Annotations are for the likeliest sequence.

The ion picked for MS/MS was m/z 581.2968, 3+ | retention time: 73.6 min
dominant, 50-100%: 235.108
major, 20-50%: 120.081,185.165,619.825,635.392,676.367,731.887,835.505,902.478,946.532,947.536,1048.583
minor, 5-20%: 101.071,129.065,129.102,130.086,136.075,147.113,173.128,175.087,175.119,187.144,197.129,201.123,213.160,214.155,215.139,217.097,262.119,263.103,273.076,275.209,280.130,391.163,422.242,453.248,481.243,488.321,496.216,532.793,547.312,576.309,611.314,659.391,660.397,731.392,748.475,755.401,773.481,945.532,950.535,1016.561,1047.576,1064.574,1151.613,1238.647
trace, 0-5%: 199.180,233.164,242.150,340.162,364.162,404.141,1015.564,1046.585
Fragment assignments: 147.11 y1, 275.21 y2, 488.32 y4, 635.39 y5, 748.48 y6, 835.51 y7, 950.54 y8, 1064.57 y9, 532.79 y9++, 1151.61 y10, 576.31 y10++, 1238.65 y11, 619.83 y11++, 676.37 y12++, 263.10 b2, 391.16 b3, 129.10 y1-H2O, 130.09 y1-NH3, 611.31 y11-NH3++, 731.39 y13-H2O++, 731.89 y13-NH3++, 235.11 a2, 173.13 LS-CO internal, 201.12 LS internal, 214.16 QL-CO internal, 242.15 QL internal, 262.12 FN internal, 404.14 SSND internal, 101.07 Imm-Q, 120.08 Imm-F
Best hit: DFQLSSNDSLFNVKK
Assignment confidence: confident
Molecular formula: C77H120N20O26; Protein match: Uncharacterized protein (KIW84_057316, A0A9D5ANP0); Species: Pisum sativum; Measured neutral mass: 1740.869 Da; Order not shown by the fragments: D1-F2, N12-V13

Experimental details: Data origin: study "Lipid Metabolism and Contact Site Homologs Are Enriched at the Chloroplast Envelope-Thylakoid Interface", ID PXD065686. Species sampled: Lathyrus oleraceus. Sample conditions: material: chloroplast membrane fraction; extract: sucrose gradient membrane fraction, in-gel tryptic digest. Protein cleavage by trypsin. Instrument of acquisition: Orbitrap Eclipse.